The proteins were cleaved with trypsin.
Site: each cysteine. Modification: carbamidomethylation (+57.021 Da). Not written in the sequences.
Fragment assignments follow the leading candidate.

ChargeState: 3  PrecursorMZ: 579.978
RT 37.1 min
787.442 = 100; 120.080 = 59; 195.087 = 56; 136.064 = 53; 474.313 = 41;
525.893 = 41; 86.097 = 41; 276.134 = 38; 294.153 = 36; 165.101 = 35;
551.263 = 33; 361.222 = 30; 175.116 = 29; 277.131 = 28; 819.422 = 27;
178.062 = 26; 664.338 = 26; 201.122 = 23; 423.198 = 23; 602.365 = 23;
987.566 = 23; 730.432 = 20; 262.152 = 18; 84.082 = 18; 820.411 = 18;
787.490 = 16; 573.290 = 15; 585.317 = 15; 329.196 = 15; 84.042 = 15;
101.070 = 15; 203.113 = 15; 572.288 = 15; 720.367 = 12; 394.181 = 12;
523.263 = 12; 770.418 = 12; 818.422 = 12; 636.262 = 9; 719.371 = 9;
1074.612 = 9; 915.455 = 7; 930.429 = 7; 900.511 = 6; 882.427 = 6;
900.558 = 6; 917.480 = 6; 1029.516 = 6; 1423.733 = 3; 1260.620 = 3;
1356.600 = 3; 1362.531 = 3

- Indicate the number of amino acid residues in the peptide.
  A total of 17 residues.

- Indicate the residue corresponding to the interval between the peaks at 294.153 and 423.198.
  Difference 129.045, in line with glutamate (E) (residue mass 129.043).

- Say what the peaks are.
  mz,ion
175.116,y1+ +R
262.152,y2+ +S
361.222,y3+ +V
474.313,y4+ +L
602.365,y5+ +Q
730.432,y7+ +GA
787.442,y8+ +G
900.511,y9+ +L
987.566,y10+ +S
1074.612,y11+ +S
195.087,b2+ +GH
294.153,b3+ +V
423.198,b4+ +E
551.263,b5+ +Q
276.134,b5++
664.338,b6+ +L
585.317,y5-NH3+
770.418,y8-NH3+
820.411,b8-H2O+
523.263,a5+
201.122,int. LS
84.042,imm. E-H2O
86.097,imm. L/I
101.070,imm. Q

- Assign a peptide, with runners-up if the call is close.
  GHVEQLSSLGGAQLVSR (firm, 99%)

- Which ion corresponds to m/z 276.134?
  It is b5++ at m/z 276.134: the first 5 residues (GHVEQ), charge 2+.

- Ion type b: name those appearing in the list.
  b2, b3, b4, b5 and b6.

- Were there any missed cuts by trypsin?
  No missed cleavages.